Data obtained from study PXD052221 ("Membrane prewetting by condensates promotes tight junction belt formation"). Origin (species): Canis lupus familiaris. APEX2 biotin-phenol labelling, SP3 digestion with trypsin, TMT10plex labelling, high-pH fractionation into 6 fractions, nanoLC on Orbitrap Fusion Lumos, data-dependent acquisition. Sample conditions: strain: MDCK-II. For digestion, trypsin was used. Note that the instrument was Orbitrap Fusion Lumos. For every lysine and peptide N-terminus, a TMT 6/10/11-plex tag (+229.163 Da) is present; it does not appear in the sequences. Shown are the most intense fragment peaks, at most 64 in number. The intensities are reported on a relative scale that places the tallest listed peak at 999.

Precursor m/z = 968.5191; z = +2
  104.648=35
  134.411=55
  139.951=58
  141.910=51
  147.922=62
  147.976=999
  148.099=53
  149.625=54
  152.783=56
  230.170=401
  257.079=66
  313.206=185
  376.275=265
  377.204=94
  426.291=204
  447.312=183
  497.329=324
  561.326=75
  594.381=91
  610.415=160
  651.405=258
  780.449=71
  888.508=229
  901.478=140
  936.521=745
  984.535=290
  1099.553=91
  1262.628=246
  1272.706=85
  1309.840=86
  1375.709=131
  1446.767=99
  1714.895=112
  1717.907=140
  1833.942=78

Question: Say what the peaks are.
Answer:
936.52: parent-CH4SO++
230.17: cleaved tag
497.33: b_3-CH4SO
984.54: y_7
376.28: y_1
651.41: y_4
1262.63: y_9
888.51: b_6-CH4SO
426.29: b_2-CH4SO
447.31: y_2
610.42: b_4-CH4SO
1375.71: y_10
377.20: b_1
594.38: y_3
1099.55: y_8
561.33: b_3
780.45: y_5

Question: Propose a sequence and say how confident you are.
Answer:
1) M(+15.99)LAIYDGFEGFAK 99%

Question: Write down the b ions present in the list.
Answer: b1 and b3.

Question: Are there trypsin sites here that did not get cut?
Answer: Zero missed sites.

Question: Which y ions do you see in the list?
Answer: y1, y2, y3, y4, y5, y7, y8, y9 and y10.